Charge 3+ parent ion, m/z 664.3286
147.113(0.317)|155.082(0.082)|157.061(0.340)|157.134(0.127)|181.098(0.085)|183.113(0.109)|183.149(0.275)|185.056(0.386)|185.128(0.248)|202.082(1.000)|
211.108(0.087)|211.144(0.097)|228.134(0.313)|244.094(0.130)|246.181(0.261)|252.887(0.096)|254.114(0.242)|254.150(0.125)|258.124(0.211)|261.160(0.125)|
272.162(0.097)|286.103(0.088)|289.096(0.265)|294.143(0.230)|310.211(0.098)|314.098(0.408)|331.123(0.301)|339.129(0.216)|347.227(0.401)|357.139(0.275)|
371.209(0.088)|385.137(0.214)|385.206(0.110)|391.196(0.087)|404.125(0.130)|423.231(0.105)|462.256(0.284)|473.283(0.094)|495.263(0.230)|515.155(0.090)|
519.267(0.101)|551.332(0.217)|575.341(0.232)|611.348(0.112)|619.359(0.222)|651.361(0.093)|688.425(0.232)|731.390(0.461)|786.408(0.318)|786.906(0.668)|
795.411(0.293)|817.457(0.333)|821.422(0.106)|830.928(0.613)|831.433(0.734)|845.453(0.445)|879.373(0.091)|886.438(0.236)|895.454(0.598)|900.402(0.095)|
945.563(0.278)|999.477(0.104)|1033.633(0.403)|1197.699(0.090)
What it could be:
1. SNEAQC[Carbamidomethyl]NEIKELLDSLK (99%)
Modified residues: carbamidomethylation on C6
Molecular formula: C82H139N23O32S
Monoisotopic mass: 1989.9677 Da
Mass error: -1.9 ppm
Matched intensity: 58%
Source protein: Prefoldin subunit 4 (NEMVEDRAFT_v1g174565, A7SUS0)
Measured neutral mass: 1989.964 Da
Peaks accounted for: 147.11 = y1+; 347.23 = y3+; 462.26 = y4+; 575.34 = y5+; 688.43 = y6+; 817.46 = y7+; 945.56 = y8+; 473.28 = y8++; 651.36 = y11++; 731.39 = y12++; 795.41 = y13++; 830.93 = y14++; 895.45 = y15++; 202.08 = b2+; 331.12 = b3+; 786.41 = y13-H2O++; 786.91 = y13-NH3++; 886.44 = y15-H2O++; 185.06 = b2-NH3+; 314.10 = b3-NH3+; 385.14 = b4-NH3+; 244.09 = int(NE); 289.10 = int(QC[Carbamidomethyl]); 404.13 = int(C[Carbamidomethyl]NE); 831.43 = y14++ M+1

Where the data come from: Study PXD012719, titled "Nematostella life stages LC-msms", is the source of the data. The sample derives from Nematostella vectensis. Protease: trypsin. Recorded with HCD fragmentation (instrument: Q Exactive).